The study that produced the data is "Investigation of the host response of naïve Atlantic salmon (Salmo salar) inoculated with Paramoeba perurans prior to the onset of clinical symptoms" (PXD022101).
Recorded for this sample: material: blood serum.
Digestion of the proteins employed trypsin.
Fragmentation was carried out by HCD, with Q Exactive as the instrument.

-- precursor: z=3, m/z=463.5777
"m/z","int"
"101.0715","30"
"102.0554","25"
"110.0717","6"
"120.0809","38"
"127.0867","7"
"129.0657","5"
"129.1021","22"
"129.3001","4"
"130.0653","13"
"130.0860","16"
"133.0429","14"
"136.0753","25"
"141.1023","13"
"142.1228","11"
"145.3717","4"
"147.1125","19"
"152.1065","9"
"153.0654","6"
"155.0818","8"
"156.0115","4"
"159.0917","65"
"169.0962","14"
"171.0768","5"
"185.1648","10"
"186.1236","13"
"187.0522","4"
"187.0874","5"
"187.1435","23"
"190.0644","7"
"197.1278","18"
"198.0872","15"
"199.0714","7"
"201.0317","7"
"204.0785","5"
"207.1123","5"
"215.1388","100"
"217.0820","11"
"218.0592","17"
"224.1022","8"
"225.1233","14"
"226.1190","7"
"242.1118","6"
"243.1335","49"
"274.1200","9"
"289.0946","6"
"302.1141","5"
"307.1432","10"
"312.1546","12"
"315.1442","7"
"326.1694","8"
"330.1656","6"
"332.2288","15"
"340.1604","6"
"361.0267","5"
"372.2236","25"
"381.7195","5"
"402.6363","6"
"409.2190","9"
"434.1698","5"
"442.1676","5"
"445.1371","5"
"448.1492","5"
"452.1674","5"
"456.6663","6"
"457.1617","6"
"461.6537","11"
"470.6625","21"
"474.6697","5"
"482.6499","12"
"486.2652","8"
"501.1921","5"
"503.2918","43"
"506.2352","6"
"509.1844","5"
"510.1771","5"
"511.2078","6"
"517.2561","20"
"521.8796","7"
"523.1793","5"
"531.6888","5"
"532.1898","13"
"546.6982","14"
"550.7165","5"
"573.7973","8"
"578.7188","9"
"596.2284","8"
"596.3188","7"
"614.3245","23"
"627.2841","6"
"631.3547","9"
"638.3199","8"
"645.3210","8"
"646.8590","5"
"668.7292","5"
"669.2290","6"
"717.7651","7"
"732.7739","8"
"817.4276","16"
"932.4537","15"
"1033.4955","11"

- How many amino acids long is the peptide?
  The peptide is 11 residues long.

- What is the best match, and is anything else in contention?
  IELTDWQGNK(cam)K (confidence 90%)

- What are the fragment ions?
  147.11 → y1
332.23 → y2
503.29 → y4
631.35 → y5
817.43 → y6
409.22 → y6²⁺
932.45 → y7
1033.50 → y8
517.26 → y8²⁺
573.80 → y9²⁺
638.32 → y10²⁺
243.13 → b2
129.10 → y1-H2O
130.09 → y1-NH3
486.27 → y4-NH3
614.32 → y5-NH3
225.12 → b2-H2O
215.14 → a2
312.15 → int. LTD-H2O
330.17 → int. LTD
101.07 → Q immonium
102.06 → E immonium
159.09 → W immonium